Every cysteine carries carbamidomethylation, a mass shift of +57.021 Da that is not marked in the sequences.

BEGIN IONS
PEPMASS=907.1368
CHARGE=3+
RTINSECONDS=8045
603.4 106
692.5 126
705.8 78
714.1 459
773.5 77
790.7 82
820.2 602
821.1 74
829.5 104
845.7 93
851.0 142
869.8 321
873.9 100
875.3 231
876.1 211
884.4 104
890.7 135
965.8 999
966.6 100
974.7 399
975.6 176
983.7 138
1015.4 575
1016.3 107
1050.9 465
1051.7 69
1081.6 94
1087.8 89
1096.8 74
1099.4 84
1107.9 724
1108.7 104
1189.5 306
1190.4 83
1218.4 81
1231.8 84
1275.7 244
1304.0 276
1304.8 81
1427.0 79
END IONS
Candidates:
1. LGNGYN[+0.9840]AVYQPDPNKLPNAVFWLK (outside chance, 30%)
2. LGNGYNAVYQ[+0.9840]PDPNKLPNAVFWLK (outside chance, 25%)
3. LGN[+0.9840]GYNAVYQPDPNKLPNAVFWLK (outside chance, 20%)
4. LGNGYNAVYQPDPN[+0.9840]KLPNAVFWLK (outside chance, 15%)
Source protein: Na+/alanine symporter family protein (NWMN_0883, A0A0H3K7V2)
Measured neutral mass: 2718.389 Da
Ion assignments, taking the likeliest candidate: 692.5 = y5, 974.7 = y8, 1087.8 = y9, 1427.0 = y12, 714.1 = y12^2, 820.2 = y14^2, 884.4 = y15^2, 965.8 = y16^2, 1015.4 = y17^2, 1050.9 = y18^2, 1107.9 = y19^2, 1189.5 = y20^2, 1218.4 = y21^2, 1304.0 = y23^2, 869.8 = y23^3, 1081.6 = b10, 873.9 = b16^2, 603.4 = b6-NH3, 773.5 = b8-NH3, 975.6 = y8 iso1

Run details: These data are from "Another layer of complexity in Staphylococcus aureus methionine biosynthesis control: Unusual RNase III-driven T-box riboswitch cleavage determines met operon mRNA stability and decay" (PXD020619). The specimen is from Staphylococcus aureus subsp. aureus str. Newman. Cleavage enzyme: trypsin. The technique used to fragment the peptides was CID. Fragment masses are of low resolution, good to about 0.5 m/z.